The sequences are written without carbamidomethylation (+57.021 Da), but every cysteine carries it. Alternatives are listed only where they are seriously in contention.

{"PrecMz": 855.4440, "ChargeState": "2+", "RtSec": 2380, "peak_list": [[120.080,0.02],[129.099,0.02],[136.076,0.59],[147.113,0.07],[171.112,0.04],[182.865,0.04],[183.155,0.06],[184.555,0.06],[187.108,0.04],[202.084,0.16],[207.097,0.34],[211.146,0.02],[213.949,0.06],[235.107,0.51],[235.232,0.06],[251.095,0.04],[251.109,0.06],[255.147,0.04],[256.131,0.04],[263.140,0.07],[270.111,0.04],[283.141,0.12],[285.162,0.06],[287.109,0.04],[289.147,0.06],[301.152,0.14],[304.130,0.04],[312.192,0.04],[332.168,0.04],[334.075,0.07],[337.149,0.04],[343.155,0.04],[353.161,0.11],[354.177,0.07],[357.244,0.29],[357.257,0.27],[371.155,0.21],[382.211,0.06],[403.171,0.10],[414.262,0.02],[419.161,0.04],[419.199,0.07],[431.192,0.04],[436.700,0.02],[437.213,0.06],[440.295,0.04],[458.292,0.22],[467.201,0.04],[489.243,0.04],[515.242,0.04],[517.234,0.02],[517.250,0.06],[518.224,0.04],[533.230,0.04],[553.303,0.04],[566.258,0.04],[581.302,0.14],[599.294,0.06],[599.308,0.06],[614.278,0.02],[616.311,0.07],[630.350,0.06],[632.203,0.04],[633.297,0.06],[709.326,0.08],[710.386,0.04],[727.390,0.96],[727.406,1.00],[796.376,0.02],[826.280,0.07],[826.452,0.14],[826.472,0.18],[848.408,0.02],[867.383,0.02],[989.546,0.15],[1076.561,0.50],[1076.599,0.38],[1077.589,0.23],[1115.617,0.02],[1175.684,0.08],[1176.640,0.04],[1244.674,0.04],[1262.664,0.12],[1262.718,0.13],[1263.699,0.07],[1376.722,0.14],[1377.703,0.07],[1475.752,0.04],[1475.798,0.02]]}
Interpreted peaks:
147.113: y1 +K
357.244: y3 +PL
458.292: y4 +T
630.350: y6 +GD
727.406: y7 +P
826.472: y8 +V
989.546: y9 +Y
1076.561: y10 +S
1262.664: y12 +SV
1376.722: y13 +N
1475.752: y14 +V
235.107: b2 +YA
129.099: y1-H2O
440.295: y4-H2O
710.386: y7-NH3
1244.674: y12-H2O
431.192: b4-NH3
517.234: b5-H2O
518.224: b5-NH3
616.311: b6-H2O
867.383: b8-NH3
171.112: int. AV
187.108: int. SV
202.084: int. NS
211.146: int. PL
263.140: int. YV
270.111: int. PGD
283.141: int. VNS-H2O
301.152: int. VNS
312.192: int. TPL
371.155: int. PGDT
581.302: int. PGDTPL
136.076: Imm-Y
1377.703: y13 isotope
Top candidate: YAVNSVSYVPGDTPLK
Assignment confidence: very high
Not ruled out: nothing close
PTMs: none; Precursor mass error: +3.7 ppm; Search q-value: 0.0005; Precursor neutral mass: 1708.873 Da

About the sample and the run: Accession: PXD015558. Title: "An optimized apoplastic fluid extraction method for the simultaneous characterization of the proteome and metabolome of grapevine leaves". Sample species: Vitis vinifera. The study optimises a vacuum-infiltration-centrifugation method to extract apoplastic fluid from grapevine leaves for simultaneous proteome and metabolome profiling. Two cultivars, Trincadeira and Regent, were sampled from clonal plants. Proteins were fractionated by 1D gel and digested in-gel. The sample: material: leaf apoplastic fluid; extract: apoplastic proteins, methanol/ammonium acetate precipitated, in-gel trypsin digest. Peptides were produced with trypsin as the protease. Note that the instrument was TripleTOF 6600.